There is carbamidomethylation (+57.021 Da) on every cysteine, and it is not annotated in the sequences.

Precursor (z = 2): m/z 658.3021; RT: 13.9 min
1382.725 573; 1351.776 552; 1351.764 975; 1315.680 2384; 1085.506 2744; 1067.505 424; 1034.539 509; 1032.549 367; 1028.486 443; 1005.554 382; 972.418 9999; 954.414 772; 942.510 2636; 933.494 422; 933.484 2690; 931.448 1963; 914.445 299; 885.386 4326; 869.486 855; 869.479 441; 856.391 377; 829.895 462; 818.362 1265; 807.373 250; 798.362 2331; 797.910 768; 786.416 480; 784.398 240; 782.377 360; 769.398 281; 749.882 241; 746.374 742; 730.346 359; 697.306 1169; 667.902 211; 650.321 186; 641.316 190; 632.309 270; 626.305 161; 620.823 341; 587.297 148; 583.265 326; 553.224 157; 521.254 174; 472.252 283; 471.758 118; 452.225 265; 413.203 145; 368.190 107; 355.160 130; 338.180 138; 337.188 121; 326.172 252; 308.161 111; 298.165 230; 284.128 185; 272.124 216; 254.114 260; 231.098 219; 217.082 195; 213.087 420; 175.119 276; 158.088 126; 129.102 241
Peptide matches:
1. ETISSTNMNYR (confident, 99%)
PTMs: none
Elemental formula: C53H86N16O21S
Monoisotopic mass: 1314.5874 Da
Explained intensity: 48%
Bond coverage: 9 of 10
Species: Chlamydomonas reinhardtii
Precursor neutral mass: 1314.590 Da
Order not shown by the fragments: E1-T2
Peak assignments: 175.12 y1 | 213.09 b2-H2O | 231.10 b2 | 326.17 b3-H2O | 338.18 y2 | 413.20 b4-H2O | 452.23 y3 | 583.27 y4 | 697.31 y5 | 798.36 y6 | 885.39 y7 | 954.41 y8-H2O | 972.42 y8 | 1067.51 y9-H2O | 1085.51 y9

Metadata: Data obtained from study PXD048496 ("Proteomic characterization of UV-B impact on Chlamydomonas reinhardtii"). Species: Chlamydomonas reinhardtii. The sample: material: cells, membrane-enriched pellet; treatment: UV-B; time: 16 h; medium: High Salt Medium. Proteins were proteolysed with trypsin. Mass spectrometer: Q Exactive HF.